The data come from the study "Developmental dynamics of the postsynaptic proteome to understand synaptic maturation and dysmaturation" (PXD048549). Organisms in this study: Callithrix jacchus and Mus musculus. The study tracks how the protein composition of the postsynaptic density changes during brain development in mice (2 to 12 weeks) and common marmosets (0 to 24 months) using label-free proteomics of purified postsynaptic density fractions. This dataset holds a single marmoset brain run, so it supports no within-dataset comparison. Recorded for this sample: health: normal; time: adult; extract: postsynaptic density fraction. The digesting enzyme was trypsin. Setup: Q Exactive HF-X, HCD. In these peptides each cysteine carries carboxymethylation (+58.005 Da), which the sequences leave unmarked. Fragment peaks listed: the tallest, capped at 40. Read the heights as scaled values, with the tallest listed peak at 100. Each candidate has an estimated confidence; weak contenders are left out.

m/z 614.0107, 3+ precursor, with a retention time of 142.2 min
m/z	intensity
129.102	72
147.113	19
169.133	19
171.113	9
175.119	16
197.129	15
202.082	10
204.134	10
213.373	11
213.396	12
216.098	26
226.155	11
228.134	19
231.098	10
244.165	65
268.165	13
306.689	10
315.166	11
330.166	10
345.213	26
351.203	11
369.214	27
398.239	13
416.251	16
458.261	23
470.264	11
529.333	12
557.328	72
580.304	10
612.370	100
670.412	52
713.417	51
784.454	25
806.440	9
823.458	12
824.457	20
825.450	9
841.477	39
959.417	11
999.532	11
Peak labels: 147.11 is y1 +K; 244.17 is y2 +P; 345.21 is y3 +T; 416.25 is y4 +A; 612.37 is y6 +PV; 306.69 is y6++; 713.42 is y7 +T; 841.48 is y8 +Q; 458.26 is b4; 557.33 is b5 +V; 670.41 is b6 +I; 784.45 is b7 +N; 129.10 is y1-H2O; 226.16 is y2-H2O; 398.24 is y4-H2O; 823.46 is y8-H2O; 824.46 is y8-NH3; 529.33 is a5; 169.13 is internal-PV-CO; 171.11 is internal-VA; 197.13 is internal-PV; 202.08 is internal-NS; 216.10 is internal-SQ; 228.13 is internal-IN; 231.10 is internal-TE; 268.17 is internal-PVA; 315.17 is internal-INS; 330.17 is internal-TEV; 369.21 is internal-TPVA
Best match: KTEVVINSQQTPVATPK
Confidence in the match: confident
Formula: C80H138N22O27
Calculated monoisotopic mass: 1839.0102 Da
Cleavages seen: 11 of 16
Protein: Paralemmin-1 (PALM, U3B7V4)
Protein positions: 123-139
Precursor neutral mass: 1839.010 Da
Stretches of unproven order: K1-V4, S8-Q9, P12-V13